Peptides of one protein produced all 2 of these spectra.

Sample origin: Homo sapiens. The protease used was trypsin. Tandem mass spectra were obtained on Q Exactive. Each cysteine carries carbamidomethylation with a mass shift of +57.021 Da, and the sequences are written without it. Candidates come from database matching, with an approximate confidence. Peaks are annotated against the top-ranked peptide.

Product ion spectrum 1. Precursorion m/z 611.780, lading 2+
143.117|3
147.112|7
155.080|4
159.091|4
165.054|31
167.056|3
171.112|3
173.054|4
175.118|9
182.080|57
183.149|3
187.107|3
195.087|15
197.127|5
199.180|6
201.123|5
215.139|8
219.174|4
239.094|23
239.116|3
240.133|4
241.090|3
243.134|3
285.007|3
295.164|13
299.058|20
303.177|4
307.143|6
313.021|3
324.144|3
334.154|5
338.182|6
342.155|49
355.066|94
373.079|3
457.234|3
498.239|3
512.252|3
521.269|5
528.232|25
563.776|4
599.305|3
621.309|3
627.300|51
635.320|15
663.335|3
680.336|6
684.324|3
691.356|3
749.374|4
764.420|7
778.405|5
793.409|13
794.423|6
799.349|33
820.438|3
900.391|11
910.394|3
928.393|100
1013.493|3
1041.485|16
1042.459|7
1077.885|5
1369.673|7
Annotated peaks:
- b8, 928.393
- y1, 182.080
- b5, 627.300
- b3, 342.155
- b7, 799.349
- b4, 528.232
- b2, 195.087
- y2, 295.164
- a8, 900.391
- internal EL-CO, 215.139
- internal FW, 334.154
- internal GD, 173.054
- imm. W, 159.091
- internal EL, 243.134
- a5, 599.305
- b3-H2O, 324.144
- b6, 684.324
Top candidate: GHFWVGDELY
Confidence in the match: 0.99

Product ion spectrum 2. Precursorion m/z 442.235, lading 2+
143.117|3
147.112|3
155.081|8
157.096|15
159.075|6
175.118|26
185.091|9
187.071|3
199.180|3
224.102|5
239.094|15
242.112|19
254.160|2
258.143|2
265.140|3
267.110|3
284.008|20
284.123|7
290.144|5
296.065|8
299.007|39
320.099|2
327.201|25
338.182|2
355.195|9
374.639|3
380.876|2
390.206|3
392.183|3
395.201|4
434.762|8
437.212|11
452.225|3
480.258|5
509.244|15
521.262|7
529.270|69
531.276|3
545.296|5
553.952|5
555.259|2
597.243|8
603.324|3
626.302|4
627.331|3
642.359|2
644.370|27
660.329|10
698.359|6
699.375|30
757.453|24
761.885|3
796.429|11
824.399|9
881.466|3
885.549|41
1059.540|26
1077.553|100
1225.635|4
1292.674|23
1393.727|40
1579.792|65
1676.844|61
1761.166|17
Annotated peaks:
- y5, 529.270
- y7, 699.375
- y1, 175.118
- a4, 327.201
- b3, 242.112
- a2, 157.096
- y8, 796.429
- b2, 185.091
- b4, 355.195
- y2, 290.144
- b3-H2O, 224.102
- y5^2+, 265.140
- y8-NH3^2+, 390.206
- y6, 642.359
Top candidate: SPGLPAADR
Confidence in the match: 0.99

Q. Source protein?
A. PDZ and LIM domain protein 2 (PDLIM2, Q96JY6).

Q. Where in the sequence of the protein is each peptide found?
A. SPGLPAADR (161-169), GHFWVGDELY (324-333).

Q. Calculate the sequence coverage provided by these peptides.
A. Covered residues: 19/352 (5%).